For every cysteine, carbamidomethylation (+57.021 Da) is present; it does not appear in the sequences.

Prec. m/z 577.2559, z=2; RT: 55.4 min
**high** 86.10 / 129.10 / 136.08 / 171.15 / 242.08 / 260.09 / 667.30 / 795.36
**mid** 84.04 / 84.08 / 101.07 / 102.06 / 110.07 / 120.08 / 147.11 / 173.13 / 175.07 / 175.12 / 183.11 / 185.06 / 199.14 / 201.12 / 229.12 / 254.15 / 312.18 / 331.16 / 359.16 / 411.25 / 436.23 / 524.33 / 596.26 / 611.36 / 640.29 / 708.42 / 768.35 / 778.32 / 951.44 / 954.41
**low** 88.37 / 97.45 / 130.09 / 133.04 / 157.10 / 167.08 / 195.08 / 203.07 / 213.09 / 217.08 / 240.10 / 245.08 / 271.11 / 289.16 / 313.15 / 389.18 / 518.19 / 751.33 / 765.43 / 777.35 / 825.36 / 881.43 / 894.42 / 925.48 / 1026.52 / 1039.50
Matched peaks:
- Imm-Q-NH3, 84.04
- Imm-Q, 101.07
- Imm-F, 120.08
- Imm-C(cam), 133.04
- a2, 175.07
- y1, 175.12
- b2-H2O, 185.06
- b2, 203.07
- b3-H2O, 242.08
- b3, 260.09
- y2, 289.16
- a4, 331.16
- b4, 359.16
- y3, 436.23
- y4, 596.26
- y5, 667.30
- y6-NH3, 778.32
- y6, 795.36
- y7, 894.42
- y8, 951.44
Ranked matches: {"DSGVQACFNR": "99%"}
Mods: only the fixed ones | Monoisotopic mass: 1152.4982 Da | Mass error: -0.8 ppm | Matched intensity: 44% | Backbone bonds with an ion: 8 of 9 | From protein: Guanine nucleotide-binding protein G(i) subunit alpha-1 (Gnai1, B2RSH2) | Order not shown by the fragments: D1-S2

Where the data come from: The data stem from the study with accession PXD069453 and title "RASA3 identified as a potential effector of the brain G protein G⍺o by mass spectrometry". Derived from Mus musculus. Sample details: material: whole brain lysate immunoprecipitate; treatment: anti-Gαo IP, GTPγS; dose: 100 µM nucleotide; extract: gel plug in-gel tryptic digest. Cleavage enzyme: trypsin. The peptide ions were fragmented by HCD; the mass spectrometer was Q Exactive Plus.